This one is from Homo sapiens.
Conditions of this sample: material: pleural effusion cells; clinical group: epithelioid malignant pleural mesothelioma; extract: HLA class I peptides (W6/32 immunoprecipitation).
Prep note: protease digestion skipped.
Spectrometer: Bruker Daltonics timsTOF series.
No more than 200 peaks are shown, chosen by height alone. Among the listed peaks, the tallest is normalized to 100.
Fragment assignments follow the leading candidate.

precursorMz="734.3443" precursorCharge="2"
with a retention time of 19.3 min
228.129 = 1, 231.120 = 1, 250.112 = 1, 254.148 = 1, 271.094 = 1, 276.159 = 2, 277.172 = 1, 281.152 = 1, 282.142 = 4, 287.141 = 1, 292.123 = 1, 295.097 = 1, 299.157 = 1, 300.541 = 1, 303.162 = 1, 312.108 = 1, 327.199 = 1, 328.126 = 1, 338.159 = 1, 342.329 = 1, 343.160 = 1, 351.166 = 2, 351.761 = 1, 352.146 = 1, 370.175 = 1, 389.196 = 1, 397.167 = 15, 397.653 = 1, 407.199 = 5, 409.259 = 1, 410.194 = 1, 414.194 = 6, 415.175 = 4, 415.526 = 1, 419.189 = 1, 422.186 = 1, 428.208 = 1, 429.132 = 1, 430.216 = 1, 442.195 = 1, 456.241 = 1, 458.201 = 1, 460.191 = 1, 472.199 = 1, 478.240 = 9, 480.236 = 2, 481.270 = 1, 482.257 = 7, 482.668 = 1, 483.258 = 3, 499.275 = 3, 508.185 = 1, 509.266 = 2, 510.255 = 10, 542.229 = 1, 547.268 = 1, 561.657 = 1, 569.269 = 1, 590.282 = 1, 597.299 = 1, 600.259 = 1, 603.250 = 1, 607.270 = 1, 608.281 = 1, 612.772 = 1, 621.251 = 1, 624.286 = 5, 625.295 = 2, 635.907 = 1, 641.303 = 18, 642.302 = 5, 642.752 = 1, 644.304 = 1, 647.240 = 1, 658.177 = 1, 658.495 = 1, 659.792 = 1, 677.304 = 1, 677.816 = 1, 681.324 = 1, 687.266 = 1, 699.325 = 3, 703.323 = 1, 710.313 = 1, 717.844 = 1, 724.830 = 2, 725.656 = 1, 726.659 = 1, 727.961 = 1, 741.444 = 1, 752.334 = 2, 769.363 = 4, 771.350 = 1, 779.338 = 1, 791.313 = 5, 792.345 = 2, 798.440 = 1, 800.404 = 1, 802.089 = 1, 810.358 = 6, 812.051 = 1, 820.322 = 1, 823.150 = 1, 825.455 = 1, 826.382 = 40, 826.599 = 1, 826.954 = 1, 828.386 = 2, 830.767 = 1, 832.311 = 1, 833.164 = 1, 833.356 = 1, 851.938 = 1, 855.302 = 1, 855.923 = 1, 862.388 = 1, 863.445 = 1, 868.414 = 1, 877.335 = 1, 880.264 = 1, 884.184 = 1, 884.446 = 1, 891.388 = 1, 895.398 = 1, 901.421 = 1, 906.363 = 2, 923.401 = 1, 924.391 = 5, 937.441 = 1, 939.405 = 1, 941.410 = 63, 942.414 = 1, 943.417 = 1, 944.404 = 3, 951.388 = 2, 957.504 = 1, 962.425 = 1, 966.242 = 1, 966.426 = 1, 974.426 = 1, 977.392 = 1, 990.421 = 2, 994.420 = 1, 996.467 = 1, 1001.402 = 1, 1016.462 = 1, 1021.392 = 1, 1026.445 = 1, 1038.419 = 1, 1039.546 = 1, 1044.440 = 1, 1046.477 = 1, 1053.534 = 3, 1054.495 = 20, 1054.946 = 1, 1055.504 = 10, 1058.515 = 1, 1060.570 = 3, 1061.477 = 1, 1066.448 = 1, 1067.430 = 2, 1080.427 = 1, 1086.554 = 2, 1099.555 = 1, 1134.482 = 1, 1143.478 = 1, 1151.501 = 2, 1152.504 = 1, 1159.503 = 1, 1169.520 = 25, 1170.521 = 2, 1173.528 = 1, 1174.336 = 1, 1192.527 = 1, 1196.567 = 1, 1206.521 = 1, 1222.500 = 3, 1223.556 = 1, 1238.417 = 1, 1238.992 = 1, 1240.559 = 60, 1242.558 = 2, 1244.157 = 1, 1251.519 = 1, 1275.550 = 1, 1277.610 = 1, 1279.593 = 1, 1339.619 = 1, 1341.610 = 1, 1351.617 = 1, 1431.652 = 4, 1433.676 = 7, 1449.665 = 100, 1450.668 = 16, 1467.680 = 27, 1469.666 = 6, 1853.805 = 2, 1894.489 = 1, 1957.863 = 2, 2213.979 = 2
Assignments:
ion	m/z
y2+	276.16
y3+	407.20
y4+	478.24
y5+	641.30
y6+	769.36
y7+	826.38
y8+	941.41
y9+	1054.50
y10+	1169.52
y11+	1240.56
y12+	1339.62
b2+	228.13
b4+	414.19
b7+	699.33
b10+	1061.48
b11+	1192.53
y3-H2O+	389.20
y6-NH3+	752.33
y8-H2O+	923.40
y8-NH3+	924.39
y10-H2O+	1151.50
b3-NH3+	282.14
b4-NH3+	397.17
b5-H2O+	509.27
b5-NH3+	510.26
b6-H2O+	624.29
b7-H2O+	681.32
b8-NH3+	810.36
b10-NH3+	1044.44
b12-H2O+	1275.55
p+	1467.68
QY internal	292.12
ADID internal	415.18
b6-H2O+ 13C	625.30
y5+ 13C	642.30
y8+ 13C	942.41
y8+ 13C2	943.42
y9+ 13C	1055.50
y10-H2O+ 13C	1152.50
y10+ 13C	1170.52
Suggested sequence: QVADIDGQYAMTR, near certain, 99%
Elemental formula: C61H98N18O22S; Theoretical neutral mass: 1466.6824 Da; Intensity explained: 57%; Residues whose order the peaks leave open: T12-R13